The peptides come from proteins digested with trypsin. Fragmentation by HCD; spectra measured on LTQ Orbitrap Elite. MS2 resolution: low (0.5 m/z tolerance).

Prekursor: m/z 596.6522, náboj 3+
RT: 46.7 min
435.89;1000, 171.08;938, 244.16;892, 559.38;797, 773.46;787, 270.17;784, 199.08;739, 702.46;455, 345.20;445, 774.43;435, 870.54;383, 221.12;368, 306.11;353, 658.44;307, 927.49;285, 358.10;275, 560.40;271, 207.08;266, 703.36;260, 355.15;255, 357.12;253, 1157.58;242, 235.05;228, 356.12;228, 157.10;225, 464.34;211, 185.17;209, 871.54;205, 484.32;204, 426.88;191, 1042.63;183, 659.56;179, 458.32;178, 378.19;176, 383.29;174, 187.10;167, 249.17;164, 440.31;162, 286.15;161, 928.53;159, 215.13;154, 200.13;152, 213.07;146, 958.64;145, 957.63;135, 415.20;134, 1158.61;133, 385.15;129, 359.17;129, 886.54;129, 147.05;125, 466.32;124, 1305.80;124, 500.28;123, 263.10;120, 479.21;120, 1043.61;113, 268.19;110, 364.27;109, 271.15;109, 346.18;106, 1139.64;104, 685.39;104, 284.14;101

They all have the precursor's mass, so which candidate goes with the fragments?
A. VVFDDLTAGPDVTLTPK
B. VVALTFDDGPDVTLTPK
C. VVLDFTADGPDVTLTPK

B. Matches among the b and y ions: 13 for A, 18 for B and 14 for C.

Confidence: 0.99
Fragment annotation:
147.05 y1
244.16 y2
345.20 y3
458.32 y4
559.38 y5
658.44 y6
773.46 y7
870.54 y8
435.89 y8^2+
927.49 y9
464.34 y9^2+
1042.63 y10
1157.58 y11
199.08 b2
270.17 b3
383.29 b4
484.32 b5
440.31 y4-H2O
426.88 y8-H2O^2+
466.32 b5-H2O
171.08 a2
560.40 y5 isotope
774.43 y7 isotope
871.54 y8 isotope
928.53 y9 isotope
1043.61 y10 isotope
1158.61 y11 isotope